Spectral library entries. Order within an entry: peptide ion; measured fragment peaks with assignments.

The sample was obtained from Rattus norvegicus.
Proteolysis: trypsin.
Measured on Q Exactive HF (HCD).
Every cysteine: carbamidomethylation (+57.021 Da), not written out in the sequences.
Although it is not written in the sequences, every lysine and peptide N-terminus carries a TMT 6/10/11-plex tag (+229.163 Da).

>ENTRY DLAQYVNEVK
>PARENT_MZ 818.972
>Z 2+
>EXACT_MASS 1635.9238
# m/z,Abund,Ion
230.171,1.000,cleaved tag
376.276,0.842,y1
248.181,0.661,
657.378,0.565,b4
110.072,0.537,
345.198,0.509,b1
810.461,0.472,parent-NH3++
529.320,0.364,b3
1479.813,0.349,
718.433,0.322,y4
458.282,0.302,b2
1482.816,0.300,
475.346,0.272,y2
792.451,0.251,
980.566,0.246,y6
809.962,0.223,parent-H2O++
919.508,0.206,b6
1162.595,0.193,b8
175.119,0.187,
120.081,0.177,
635.361,0.177,
217.417,0.160,
1261.675,0.156,b9
804.461,0.152,
786.915,0.148,
430.286,0.142,a2
791.445,0.138,
604.391,0.130,y3
1407.780,0.127,
1108.630,0.126,y7
1180.663,0.126,y8 M+1
1179.657,0.124,y8
1478.827,0.119,
1033.558,0.110,b7
920.523,0.109,
1292.747,0.108,y9
227.102,0.106,
788.461,0.106,
1262.658,0.104,
136.076,0.102,imm Y
Reliability: 99%

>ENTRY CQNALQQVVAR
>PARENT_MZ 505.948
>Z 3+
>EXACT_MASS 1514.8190
# m/z,Abund,Ion
230.171,1.000,cleaved tag
376.276,0.960,
703.341,0.628,b4
110.072,0.617,
700.412,0.578,y6
136.076,0.539,
393.234,0.527,
248.181,0.518,
524.274,0.492,
488.313,0.446,
572.352,0.437,y5
632.304,0.426,b3
487.319,0.354,
175.119,0.318,y1
352.174,0.307,
444.294,0.281,y4
490.321,0.263,
473.331,0.246,
578.313,0.243,
316.656,0.233,
683.385,0.233,y6-NH3
457.299,0.228,
101.072,0.224,imm Q
133.043,0.223,imm C(cam)
644.333,0.212,
345.226,0.207,y3
102.056,0.198,
684.298,0.192,
294.143,0.190,
816.422,0.189,b5
523.347,0.185,
570.385,0.177,
250.158,0.177,
790.379,0.174,
478.919,0.173,
853.524,0.172,
415.251,0.163,
120.081,0.161,
159.092,0.158,
226.082,0.158,
Reliability: 99%

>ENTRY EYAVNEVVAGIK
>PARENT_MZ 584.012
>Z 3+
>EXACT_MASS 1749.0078
# m/z,Abund,Ion
736.427,1.000,
623.344,0.597,
376.276,0.596,y1
505.320,0.347,
819.441,0.273,
169.134,0.217,
748.405,0.200,
492.303,0.195,
230.171,0.191,cleaved tag
633.380,0.175,
616.353,0.158,
197.129,0.133,
546.383,0.124,y3
932.555,0.114,
383.193,0.097,
935.464,0.097,b6
244.093,0.089,
692.378,0.083,b4
268.167,0.078,
308.187,0.072,
393.234,0.072,
175.119,0.071,
120.081,0.069,
806.432,0.066,b5
102.056,0.063,imm E
187.072,0.062,
110.072,0.062,
617.419,0.059,y4
101.072,0.058,
489.363,0.058,y2
487.307,0.056,
535.250,0.054,
708.431,0.054,
484.240,0.053,
133.061,0.050,
716.482,0.047,y5
304.304,0.046,
735.422,0.046,
792.448,0.046,
593.319,0.045,b3
Reliability: 99%

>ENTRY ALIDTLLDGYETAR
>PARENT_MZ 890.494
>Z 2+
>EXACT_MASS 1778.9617
# m/z,Abund,Ion
230.171,1.000,cleaved tag
696.334,0.825,y6
376.276,0.665,
473.331,0.596,
120.081,0.520,
217.208,0.510,
136.076,0.483,imm Y
301.208,0.466,b1
642.407,0.449,b4
414.292,0.424,b2
1084.654,0.409,b8
175.120,0.351,y1
110.072,0.338,
592.353,0.298,
1138.575,0.291,y10
789.511,0.281,
881.486,0.225,parent-H2O++
361.115,0.224,
799.488,0.214,
248.181,0.211,
1623.849,0.207,
629.341,0.193,
527.375,0.192,b3
819.465,0.189,
1253.607,0.185,y11
856.532,0.183,b6
612.821,0.181,
785.407,0.163,
643.402,0.152,
505.323,0.150,
777.463,0.148,
183.150,0.137,
211.145,0.137,
273.213,0.133,a1
1622.844,0.133,
705.435,0.132,
474.202,0.128,
1040.627,0.124,
347.205,0.122,y3
731.416,0.121,
Reliability: 99%

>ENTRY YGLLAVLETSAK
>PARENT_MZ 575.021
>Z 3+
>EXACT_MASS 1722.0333
# m/z,Abund,Ion
376.276,1.000,y1
747.461,0.446,b5
120.081,0.442,
867.483,0.351,
230.171,0.349,cleaved tag
133.086,0.316,
846.530,0.292,b6
489.360,0.286,
136.076,0.284,imm Y
635.395,0.215,y4
534.347,0.201,y3
590.409,0.190,
447.315,0.183,y2
315.155,0.161,
477.325,0.159,
676.426,0.156,b4
152.107,0.126,
297.145,0.123,
620.401,0.107,
462.225,0.103,
852.541,0.101,
689.484,0.099,
563.341,0.099,b3
764.438,0.098,y5
248.181,0.090,
639.371,0.088,
159.092,0.086,
177.113,0.085,
183.149,0.080,
746.426,0.075,y5-H2O
917.525,0.072,
463.310,0.072,
648.395,0.071,
739.449,0.067,
603.403,0.065,
644.365,0.064,
523.343,0.063,
564.353,0.061,
492.302,0.059,
630.380,0.053,
Reliability: 99%

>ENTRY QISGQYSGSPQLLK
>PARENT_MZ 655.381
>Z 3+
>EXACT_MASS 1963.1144
# m/z,Abund,Ion
376.276,1.000,y1
489.360,0.910,y2
602.446,0.848,y3
743.427,0.827,b5
226.119,0.725,PQ internal
827.558,0.664,y5
136.076,0.611,imm Y
1137.579,0.500,b9
414.283,0.391,y5++
906.491,0.318,b6
230.170,0.246,cleaved tag
115.087,0.244,
471.312,0.243,b2
558.348,0.238,b3
339.204,0.233,PQL internal
730.507,0.205,y4
993.537,0.179,b7
1050.540,0.179,b8
110.072,0.177,
248.181,0.162,
1109.579,0.156,a9
405.770,0.135,y5-NH3++
615.367,0.130,b4
356.749,0.101,
358.230,0.092,b1
198.124,0.092,PQ-CO internal
713.478,0.091,y4-NH3
475.346,0.089,
186.088,0.087,GQ internal
101.071,0.087,imm Q
145.061,0.083,SG internal
304.288,0.082,
994.525,0.078,
233.093,0.074,
453.751,0.069,
224.103,0.068,
715.428,0.068,a5
971.608,0.065,y7
632.388,0.064,
120.081,0.063,
Reliability: 99%